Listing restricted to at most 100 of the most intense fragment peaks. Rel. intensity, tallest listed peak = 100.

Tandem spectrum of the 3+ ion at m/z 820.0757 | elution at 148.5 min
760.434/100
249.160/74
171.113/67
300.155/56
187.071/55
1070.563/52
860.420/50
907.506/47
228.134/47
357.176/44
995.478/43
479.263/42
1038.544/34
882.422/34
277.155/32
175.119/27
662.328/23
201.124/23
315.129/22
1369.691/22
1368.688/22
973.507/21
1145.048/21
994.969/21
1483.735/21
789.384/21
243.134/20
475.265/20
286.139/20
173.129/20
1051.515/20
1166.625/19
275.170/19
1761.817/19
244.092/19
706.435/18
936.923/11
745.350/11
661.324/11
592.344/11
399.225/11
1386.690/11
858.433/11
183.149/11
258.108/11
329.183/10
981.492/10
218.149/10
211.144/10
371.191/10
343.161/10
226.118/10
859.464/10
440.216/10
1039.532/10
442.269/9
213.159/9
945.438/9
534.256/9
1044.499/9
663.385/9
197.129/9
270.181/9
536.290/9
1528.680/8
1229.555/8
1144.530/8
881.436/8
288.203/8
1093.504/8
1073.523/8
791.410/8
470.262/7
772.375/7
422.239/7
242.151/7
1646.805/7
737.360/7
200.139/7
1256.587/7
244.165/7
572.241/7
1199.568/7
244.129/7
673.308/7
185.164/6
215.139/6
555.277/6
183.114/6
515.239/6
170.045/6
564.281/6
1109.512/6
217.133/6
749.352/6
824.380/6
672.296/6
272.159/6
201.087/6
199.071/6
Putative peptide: AVGEIVQDYDSDKMFPALGFGAK
Est. probability: 90%
Modified residues: none
Formula: C111H168N26O35S
Calculated monoisotopic mass: 2457.1886 Da
Error: +6.8 ppm
Matched intensity: 47%
Bonds covered: 19 of 22
Protein: Copine-8 (Cpne8, Q9DC53)
Location: 359-381
Species: Mus musculus
Order not fixed by the main ion series: A1-V2, S11-D12, A22-K23
Assignments: 218.15 is y2 +AK | 275.17 is y3 +G | 422.24 is y4 +F | 479.26 is y5 +G | 592.34 is y6 +L | 663.39 is y7 +A | 760.43 is y8 +P | 907.51 is y9 +F | 1038.54 is y10 +M | 1166.63 is y11 +K | 1368.69 is y13 +SD | 1483.74 is y14 +D | 1646.81 is y15 +Y | 1761.82 is y16 +D | 945.44 is y17(2+) +Q | 994.97 is y18(2+) +V | 1051.52 is y19(2+) +I | 1144.53 is y21(2+) +GE | 171.11 is b2 +AV | 228.13 is b3 +G | 357.18 is b4 +E | 470.26 is b5 +I | 201.12 is y2-NH3 | 936.92 is y17-NH3(2+) | 200.14 is a3 | 329.18 is a4 | 242.15 is ALG internal | 286.14 is VGE internal | 300.16 is GEI internal | 343.16 is VQD internal | 399.23 is VGEI internal | 995.48 is y18(2+) isotope | 1369.69 is y13 isotope

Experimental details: Sample from Mus musculus. Recorded for this sample: material: whole brain lysate immunoprecipitate; treatment: anti-Gαo IP, GTPγS; dose: 100 µM nucleotide; extract: gel plug in-gel tryptic digest. Proteolytic enzyme: trypsin. Spectra were recorded on Q Exactive Plus using HCD fragmentation.